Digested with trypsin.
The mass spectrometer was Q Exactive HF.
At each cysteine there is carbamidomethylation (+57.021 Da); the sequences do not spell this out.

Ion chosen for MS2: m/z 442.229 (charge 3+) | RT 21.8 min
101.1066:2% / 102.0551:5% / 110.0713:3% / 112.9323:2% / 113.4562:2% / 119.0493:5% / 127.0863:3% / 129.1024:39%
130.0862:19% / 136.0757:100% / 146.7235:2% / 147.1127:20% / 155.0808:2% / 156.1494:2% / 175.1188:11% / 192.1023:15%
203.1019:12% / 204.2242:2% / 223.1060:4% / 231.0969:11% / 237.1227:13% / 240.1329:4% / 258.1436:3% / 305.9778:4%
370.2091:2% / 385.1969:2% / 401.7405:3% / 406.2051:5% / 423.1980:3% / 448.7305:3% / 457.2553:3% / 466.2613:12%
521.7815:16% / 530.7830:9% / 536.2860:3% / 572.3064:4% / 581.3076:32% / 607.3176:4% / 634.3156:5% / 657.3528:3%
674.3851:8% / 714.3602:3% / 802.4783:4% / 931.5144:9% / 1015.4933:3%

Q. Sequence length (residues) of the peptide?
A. A total of 10 residues.

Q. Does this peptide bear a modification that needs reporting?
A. Nope.

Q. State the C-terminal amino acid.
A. That is lysine (K).

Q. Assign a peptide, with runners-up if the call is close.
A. YTEEKERLEK 0.99

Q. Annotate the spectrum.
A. K immonium 101.1066; E immonium 102.0551; y1-H2O 129.1024; y1-NH3 130.0862; Y immonium 136.0757; y1 147.1127; internal TE-CO 203.1019; internal TE 231.0969; a2 237.1227; y2-H2O 258.1436; y6^2 401.7405; y7-H2O^2 457.2553; y7^2 466.2613; y8-H2O^2 521.7815; y8^2 530.7830; y9-H2O^2 572.3064; y9^2 581.3076; y5-NH3 657.3528; y5 674.3851; y6 802.4783; y7 931.5144

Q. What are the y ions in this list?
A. y1, y5, y6, y7, y8 and y9.